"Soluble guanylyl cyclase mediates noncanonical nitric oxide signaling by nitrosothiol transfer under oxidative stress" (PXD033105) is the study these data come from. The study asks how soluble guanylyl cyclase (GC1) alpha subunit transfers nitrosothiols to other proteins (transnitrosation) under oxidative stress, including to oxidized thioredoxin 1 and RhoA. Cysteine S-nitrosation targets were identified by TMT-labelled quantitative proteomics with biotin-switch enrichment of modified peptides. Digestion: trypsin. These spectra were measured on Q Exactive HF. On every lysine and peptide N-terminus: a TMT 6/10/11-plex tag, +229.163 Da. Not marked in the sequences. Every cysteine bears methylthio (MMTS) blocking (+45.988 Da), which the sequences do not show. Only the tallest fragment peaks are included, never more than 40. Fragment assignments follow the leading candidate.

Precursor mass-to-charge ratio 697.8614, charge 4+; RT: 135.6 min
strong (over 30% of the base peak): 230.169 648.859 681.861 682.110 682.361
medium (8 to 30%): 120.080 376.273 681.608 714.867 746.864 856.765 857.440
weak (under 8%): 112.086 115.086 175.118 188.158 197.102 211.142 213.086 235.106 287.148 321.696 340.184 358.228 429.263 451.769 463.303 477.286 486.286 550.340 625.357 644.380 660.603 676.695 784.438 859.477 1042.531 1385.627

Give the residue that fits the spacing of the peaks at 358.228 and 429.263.
Difference 71.035, in line with alanine (A) (residue mass 71.037).

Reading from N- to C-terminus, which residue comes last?
K = lysine.

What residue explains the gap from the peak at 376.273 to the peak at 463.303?
Subtraction gives 87.030, which matches the residue mass of serine (S) (87.032).

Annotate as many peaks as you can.
imm. R-NH3 112.09
imm. F 120.08
cleaved tag 230.17
b5 2+ 321.70
int PLE 340.18
b2 358.23
y1 376.27
b3 429.26
y2 463.30
b4 486.29
y3 550.34
b5-NH3 625.36
b11 2+ 648.86
p-CH4SO 4+ 681.86
p-CH4SO 4+ M+1 682.11
p-CH4SO 4+ M+2 682.36
y10-CH4SO 2+ 714.87
y10 2+ 746.86
y5 784.44
y7 1042.53

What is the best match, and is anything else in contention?
GAAGRPLELSDFRM[Oxidation]EESFSSK
Match confidence: high, 99%
Other possibilities: none

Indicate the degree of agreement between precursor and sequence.
The calculated value is m/z 697.8640, and the resulting error is -3.7 ppm.

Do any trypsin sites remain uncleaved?
Missed cleavage count: 1; located after R13.

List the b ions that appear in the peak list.
b2, b3, b4, b5 and b11.